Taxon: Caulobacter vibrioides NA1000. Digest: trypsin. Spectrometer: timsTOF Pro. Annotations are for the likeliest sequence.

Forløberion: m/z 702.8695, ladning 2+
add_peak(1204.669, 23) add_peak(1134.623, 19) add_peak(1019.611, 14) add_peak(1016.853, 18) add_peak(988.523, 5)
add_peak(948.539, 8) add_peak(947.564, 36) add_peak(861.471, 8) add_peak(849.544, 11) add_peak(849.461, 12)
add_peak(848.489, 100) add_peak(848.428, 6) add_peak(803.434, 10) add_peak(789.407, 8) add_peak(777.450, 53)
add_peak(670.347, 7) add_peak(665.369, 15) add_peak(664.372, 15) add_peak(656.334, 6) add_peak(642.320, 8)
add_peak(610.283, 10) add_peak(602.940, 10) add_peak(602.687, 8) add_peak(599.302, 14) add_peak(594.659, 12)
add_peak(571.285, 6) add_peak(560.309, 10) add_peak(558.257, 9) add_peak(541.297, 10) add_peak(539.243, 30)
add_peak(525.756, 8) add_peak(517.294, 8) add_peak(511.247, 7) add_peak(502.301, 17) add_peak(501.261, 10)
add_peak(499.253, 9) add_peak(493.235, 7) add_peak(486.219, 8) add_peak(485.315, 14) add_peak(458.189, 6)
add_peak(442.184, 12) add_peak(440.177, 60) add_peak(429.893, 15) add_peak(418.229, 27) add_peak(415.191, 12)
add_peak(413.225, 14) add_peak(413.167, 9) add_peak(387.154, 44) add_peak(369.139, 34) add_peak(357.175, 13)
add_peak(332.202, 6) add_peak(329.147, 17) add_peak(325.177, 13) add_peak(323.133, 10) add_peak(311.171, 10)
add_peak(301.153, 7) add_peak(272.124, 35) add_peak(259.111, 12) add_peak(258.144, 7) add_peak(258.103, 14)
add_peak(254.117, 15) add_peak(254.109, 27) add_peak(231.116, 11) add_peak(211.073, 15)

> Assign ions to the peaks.
254.117  b3-H2O
272.124  b3
329.147  AADA internal
357.175  ADAV internal
369.139  b4-H2O
387.154  b4
418.229  y4
440.177  b5-H2O
458.189  b5
517.294  y5
539.243  b6-H2O
610.283  b7-H2O
664.372  y6
777.450  y7
848.489  y8
947.564  y9
1204.669  y12

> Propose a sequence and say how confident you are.
EAADAVALFVAEAK [secure]